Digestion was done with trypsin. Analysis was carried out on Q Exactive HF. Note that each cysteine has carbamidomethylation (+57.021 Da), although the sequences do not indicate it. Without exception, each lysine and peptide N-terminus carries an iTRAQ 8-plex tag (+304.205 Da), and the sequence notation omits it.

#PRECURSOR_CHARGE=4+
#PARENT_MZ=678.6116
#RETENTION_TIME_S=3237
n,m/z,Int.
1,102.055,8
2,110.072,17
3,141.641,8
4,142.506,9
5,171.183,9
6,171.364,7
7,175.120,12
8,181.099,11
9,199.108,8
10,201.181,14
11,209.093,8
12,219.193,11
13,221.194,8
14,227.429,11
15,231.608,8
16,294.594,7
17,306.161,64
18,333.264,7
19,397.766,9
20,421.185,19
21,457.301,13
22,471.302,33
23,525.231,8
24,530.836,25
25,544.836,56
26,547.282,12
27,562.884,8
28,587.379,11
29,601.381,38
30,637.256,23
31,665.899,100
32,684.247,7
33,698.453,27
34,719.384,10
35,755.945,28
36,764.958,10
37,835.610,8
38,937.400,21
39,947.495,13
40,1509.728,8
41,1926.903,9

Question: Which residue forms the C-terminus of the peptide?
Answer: Arginine [R].

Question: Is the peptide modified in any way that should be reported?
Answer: No, none.

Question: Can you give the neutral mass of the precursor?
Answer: First m/z − 1.00728, then × 4: 2710.417 Da.

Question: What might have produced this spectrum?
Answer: KGFFIEPTVFSNVTDDMR (confident, 99%)

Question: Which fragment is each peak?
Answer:
175.120 y1
306.161 y2
421.185 y3
637.256 y5
937.400 y8
397.766 b2++
471.302 b3++
544.836 b4++
601.381 b5++
665.899 b6++
764.958 b8++
755.945 b8-H2O++
199.108 internal-PT
102.055 immonium E

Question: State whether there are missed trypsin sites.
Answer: Missed cleavage count: 1; located after K1.

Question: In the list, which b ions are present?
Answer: b2, b3, b4, b5, b6 and b8.

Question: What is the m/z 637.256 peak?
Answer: It is y5 at m/z 637.256: the last 5 residues (TDDMR), charge 1+.